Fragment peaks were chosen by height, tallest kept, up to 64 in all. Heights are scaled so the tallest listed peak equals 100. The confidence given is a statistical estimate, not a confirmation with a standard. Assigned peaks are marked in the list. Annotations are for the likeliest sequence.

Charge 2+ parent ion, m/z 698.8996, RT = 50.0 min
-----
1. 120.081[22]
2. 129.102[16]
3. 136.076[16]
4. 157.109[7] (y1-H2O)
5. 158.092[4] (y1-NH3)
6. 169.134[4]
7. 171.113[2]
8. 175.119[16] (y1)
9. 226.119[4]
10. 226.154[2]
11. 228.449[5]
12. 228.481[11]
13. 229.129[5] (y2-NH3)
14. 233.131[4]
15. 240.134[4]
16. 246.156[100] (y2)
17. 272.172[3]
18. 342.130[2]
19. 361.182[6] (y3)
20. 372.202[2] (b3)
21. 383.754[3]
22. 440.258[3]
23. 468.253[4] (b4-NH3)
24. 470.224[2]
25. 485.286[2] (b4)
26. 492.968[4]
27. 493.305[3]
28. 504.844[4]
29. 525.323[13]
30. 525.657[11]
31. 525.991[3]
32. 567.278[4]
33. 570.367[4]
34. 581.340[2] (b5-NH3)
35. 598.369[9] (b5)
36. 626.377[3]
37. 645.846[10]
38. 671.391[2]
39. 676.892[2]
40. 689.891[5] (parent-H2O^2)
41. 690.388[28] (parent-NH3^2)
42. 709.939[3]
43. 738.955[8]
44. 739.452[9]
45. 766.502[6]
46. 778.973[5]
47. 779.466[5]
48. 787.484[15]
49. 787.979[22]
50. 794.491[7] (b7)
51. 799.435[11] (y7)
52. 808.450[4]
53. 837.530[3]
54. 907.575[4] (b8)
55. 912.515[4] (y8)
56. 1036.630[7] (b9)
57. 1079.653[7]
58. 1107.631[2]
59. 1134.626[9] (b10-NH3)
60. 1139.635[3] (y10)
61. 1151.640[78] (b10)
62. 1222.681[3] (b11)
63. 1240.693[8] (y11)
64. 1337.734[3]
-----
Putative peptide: RTNIIPVIEDAR
Confidence in the match: strong
Other possibilities: RTNIIPVLEDAR [very weak]
I/L variants: identical fragment masses.
Modifications: none; Molecular formula: C60H105N19O19; Cleavages seen: 10 of 11; Measured neutral mass: 1395.785 Da; Stretches of unproven order: P6-V7

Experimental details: Sample: Homo sapiens. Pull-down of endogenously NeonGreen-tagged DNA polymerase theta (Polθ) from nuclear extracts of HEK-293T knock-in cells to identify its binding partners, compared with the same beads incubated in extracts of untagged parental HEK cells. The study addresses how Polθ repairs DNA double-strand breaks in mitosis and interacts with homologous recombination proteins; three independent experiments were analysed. Conditions of this sample: strain: HEK-293T; material: nuclear extract; extract: mNeonGreen-Trap immunoprecipitation. Digestion: trypsin. Mass spectrometer: Orbitrap Exploris 480. Fragmentation method: HCD.